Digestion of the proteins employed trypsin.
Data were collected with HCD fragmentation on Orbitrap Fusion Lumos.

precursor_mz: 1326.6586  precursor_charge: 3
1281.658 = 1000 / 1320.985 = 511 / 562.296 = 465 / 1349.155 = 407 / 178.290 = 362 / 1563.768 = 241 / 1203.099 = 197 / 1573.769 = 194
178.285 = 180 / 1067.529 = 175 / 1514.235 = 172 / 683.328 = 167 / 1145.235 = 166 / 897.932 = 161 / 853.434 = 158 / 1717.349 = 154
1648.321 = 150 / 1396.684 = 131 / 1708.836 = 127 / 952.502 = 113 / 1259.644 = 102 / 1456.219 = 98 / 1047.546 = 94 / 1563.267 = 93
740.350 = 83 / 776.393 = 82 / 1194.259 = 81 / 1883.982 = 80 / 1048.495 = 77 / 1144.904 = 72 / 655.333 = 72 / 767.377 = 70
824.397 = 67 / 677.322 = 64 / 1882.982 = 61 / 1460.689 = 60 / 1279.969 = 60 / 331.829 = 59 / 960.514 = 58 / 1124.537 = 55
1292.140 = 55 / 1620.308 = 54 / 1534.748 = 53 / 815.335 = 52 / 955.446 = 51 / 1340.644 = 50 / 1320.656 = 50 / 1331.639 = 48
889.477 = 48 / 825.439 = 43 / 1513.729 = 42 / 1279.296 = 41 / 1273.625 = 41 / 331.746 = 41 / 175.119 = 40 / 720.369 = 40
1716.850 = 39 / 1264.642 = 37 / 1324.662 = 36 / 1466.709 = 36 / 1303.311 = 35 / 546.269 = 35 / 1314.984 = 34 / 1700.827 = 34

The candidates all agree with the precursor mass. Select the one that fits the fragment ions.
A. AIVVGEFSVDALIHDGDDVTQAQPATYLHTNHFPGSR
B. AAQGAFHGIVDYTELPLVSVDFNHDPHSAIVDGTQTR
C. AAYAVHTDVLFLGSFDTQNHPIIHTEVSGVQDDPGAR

Chosen: B (AAQGAFHGIVDYTELPLVSVDFNHDPHSAIVDGTQTR). Matched fragment ions of the b and y series: 1 for A, 33 for B and 2 for C.

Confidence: 99%
Ions assigned: 175.119: y1, 546.269: b6, 562.296: y5, 655.333: a7, 677.322: y6, 683.328: b7, 740.350: b8, 767.377: y14++, 776.393: y7, 824.397: y15++, 825.439: a9, 853.434: b9, 889.477: y8, 897.932: y16++, 952.502: b10, 955.446: y17++, 960.514: y9, 1047.546: y10, 1048.495: y19++, 1067.529: b11, 1203.099: y22++, 1259.644: y23++, 1264.642: y12-NH3, 1279.296: y35+++, 1281.658: y12, 1320.656: precursor-H2O+++, 1320.985: precursor-NH3+++, 1331.639: b13, 1340.644: b25-NH3++, 1349.155: b25++, 1396.684: y13, 1456.219: y26++, 1460.689: b14, 1513.729: y27++, 1563.267: y28++, 1563.768: y28++ isotope, 1573.769: b15, 1648.321: y30++, 1708.836: b32++, 1716.850: y31++, 1717.349: y31++ isotope, 1882.982: b18, 1883.982: b18 isotope